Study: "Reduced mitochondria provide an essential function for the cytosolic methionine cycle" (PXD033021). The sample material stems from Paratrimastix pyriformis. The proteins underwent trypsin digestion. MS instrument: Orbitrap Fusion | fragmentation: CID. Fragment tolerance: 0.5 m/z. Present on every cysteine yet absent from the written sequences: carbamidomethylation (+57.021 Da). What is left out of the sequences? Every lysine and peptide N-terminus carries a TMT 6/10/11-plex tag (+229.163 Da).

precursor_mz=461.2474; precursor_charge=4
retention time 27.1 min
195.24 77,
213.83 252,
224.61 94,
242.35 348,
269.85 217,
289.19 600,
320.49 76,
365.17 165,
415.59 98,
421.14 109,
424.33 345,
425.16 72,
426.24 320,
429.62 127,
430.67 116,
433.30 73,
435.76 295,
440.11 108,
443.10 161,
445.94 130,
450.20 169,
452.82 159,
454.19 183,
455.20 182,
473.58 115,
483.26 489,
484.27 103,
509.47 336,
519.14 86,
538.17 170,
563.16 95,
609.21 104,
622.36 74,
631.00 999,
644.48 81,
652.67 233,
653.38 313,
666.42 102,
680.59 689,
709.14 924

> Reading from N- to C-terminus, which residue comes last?
Arginine [R].

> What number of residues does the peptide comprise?
16 residues in total.

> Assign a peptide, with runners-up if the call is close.
- GHNPDRPVTGVGHGGR: 0.99

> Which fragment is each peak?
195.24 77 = ?,
213.83 252 = y4^2+,
224.61 94 = ?,
242.35 348 = y5^2+,
269.85 217 = b3^2+,
289.19 600 = y3,
320.49 76 = y7^2+,
365.17 165 = y11^3+,
415.59 98 = ?,
421.14 109 = ?,
424.33 345 = b2,
425.16 72 = b2 M+1,
426.24 320 = y4,
429.62 127 = ?,
430.67 116 = ?,
433.30 73 = ?,
435.76 295 = ?,
440.11 108 = ?,
443.10 161 = ?,
445.94 130 = ?,
450.20 169 = ?,
452.82 159 = ?,
454.19 183 = b11^3+ or b6^2+,
455.20 182 = ?,
473.58 115 = ?,
483.26 489 = y5,
484.27 103 = y5 M+1,
509.47 336 = ?,
519.14 86 = ?,
538.17 170 = ?,
563.16 95 = ?,
609.21 104 = ?,
622.36 74 = ?,
631.00 999 = b10^2+,
644.48 81 = ?,
652.67 233 = ?,
653.38 313 = ?,
666.42 102 = ?,
680.59 689 = b11^2+,
709.14 924 = b12^2+

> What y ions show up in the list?
y3, y4, y5, y7 and y11.